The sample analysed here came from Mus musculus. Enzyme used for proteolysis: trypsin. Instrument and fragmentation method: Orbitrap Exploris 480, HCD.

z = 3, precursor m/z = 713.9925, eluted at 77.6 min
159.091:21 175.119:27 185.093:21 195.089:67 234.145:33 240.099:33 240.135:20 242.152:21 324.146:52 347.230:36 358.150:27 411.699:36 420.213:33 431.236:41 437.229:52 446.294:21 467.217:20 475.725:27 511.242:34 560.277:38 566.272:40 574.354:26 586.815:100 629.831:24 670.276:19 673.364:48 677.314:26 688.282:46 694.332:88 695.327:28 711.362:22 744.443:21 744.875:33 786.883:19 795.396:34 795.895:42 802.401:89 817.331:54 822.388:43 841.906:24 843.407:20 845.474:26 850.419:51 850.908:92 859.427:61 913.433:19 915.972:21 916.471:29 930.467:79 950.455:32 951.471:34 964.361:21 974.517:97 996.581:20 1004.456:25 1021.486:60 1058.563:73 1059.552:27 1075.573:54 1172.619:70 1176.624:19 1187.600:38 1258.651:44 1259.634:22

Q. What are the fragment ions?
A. 234.145 [y2+ +SK], 347.230 [y3+ +L], 446.294 [y4+ +V], 574.354 [y5+ +Q], 974.517 [y9+], 1075.573 [y10+ +T], 1176.624 [y11+ +T], 195.089 [b2+ +GH], 358.150 [b3+ +Y], 688.282 [b6+ +GSW], 817.331 [b7+ +E], 964.361 [b8+ +M(ox)], 670.276 [b6-H2O+], 159.091 [Imm-W]

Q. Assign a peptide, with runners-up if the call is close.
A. GHYGSWEM(ox)TTGDEVQVLSK
How sure: high

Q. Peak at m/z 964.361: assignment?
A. Ion b8+ is the peak at m/z 964.361: the first 8 residues (GHYGSWEM), charge 1+.

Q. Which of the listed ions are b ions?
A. b2, b3, b6, b7 and b8.

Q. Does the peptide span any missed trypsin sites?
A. No missed cleavages.

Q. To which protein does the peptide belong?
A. Protein Niban 1 (Niban1, Q3UW53), residues 224 to 242.